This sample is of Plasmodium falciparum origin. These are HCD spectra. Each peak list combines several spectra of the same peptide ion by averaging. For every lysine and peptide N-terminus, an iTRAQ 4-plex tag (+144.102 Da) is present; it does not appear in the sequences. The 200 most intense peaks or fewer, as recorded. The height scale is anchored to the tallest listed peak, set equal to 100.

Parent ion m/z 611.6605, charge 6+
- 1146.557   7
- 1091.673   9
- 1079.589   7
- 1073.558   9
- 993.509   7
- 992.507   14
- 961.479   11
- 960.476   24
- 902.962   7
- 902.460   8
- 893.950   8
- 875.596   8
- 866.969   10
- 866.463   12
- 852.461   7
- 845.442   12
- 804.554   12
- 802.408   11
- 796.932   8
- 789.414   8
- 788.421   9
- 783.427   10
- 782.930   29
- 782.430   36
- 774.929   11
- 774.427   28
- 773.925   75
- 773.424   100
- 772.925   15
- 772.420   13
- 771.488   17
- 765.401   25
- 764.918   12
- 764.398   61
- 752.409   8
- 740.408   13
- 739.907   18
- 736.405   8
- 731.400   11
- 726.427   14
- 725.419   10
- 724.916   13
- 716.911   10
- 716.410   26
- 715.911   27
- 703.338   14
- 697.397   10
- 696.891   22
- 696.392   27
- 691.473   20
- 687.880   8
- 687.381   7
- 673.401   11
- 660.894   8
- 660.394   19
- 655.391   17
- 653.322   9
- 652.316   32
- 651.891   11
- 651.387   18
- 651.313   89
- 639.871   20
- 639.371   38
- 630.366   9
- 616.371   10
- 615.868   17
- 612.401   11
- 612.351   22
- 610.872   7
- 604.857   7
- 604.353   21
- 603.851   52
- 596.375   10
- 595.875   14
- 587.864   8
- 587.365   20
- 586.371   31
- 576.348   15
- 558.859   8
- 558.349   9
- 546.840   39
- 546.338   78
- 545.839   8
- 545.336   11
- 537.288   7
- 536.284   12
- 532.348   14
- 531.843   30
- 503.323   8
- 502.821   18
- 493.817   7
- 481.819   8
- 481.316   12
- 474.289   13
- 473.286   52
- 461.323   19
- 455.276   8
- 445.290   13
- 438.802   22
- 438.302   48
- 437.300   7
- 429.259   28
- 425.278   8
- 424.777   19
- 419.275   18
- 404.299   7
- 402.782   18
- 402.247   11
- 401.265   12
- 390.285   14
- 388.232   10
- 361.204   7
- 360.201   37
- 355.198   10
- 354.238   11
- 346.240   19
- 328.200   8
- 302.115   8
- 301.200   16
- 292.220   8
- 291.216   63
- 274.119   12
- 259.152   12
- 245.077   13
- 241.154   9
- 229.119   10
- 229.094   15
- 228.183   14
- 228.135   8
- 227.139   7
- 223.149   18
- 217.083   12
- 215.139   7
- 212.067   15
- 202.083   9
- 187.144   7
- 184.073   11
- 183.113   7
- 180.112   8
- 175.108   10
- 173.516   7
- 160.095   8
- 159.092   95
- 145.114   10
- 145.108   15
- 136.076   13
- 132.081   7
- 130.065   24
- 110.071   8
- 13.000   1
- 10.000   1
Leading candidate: NTILSAVKDAEDWLNNNSNADSEALKQK
How sure: firm
Next best: -
Modifications: only the fixed ones; Chemical formula: C146[13C]12H258N42[15N]4O53; Calculated monoisotopic mass: 3663.9191 Da; Explained intensity: 59%; Cleavages seen: 22 of 27; Residues whose order the peaks leave open: A6-D9, L14-N16
Fragment ions:
ion	m/z
tag ion	145.108
W immonium	159.092
W immonium M+1	160.095
internal-NS-H2O	184.073
internal-TI-CO	187.144
internal-NS	202.083
internal-TI	215.139
internal-SE	217.083
internal-LN	228.135
internal-NN	229.094
internal-ED	245.077
b1	259.152
internal-DW-CO	274.119
y1	291.216
y1 M+1	292.220
internal-DW	302.115
y3(2+)	346.240
b2	360.201
b2 M+1	361.204
internal-KD	388.232
y2-H2O	401.265
y2-NH3	402.247
y4(2+)	402.782
y2	419.275
y5(2+)	438.302
y5(2+) M+1	438.802
a3	445.290
b3-H2O	455.276
b3	473.286
b3 M+1	474.289
y6-H2O(2+)	493.817
y6(2+)	502.821
y6(2+) M+1	503.323
y7(2+)	546.338
y7(2+) M+1	546.840
b4	586.371
b4 M+1	587.365
y8(2+)	603.851
y8(2+) M+1	604.353
y8(2+) M+2	604.857
b9(2+)	615.868
b9(2+) M+1	616.371
y9-H2O(2+)	630.366
y9(2+)	639.371
y9(2+) M+1	639.871
b10(2+)	651.387
b10(2+) M+1	651.891
b5-H2O	655.391
b5	673.401
y10-H2O(2+)	687.381
y10-NH3(2+)	687.880
y3	691.473
y10(2+)	696.392
y10(2+) M+1	696.891
y10(2+) M+2	697.397
b11(2+)	715.911
b11(2+) M+1	716.410
b11(2+) M+2	716.911
b6-H2O	726.427
y11-NH3(2+)	731.400
y11(2+)	739.907
y11(2+) M+1	740.408
b12(2+)	773.424
b12(2+) M+1	773.925
b12(2+) M+2	774.427
b12(2+) M+3	774.929
y12-NH3(2+)	788.421
y12(2+)	796.932
y4	804.554
y13-NH3(2+)	845.442
b13(2+)	866.463
b13(2+) M+1	866.969
y5	875.596
y14-NH3(2+)	902.460
y14-NH3(2+) M+1	902.962
y7	1091.673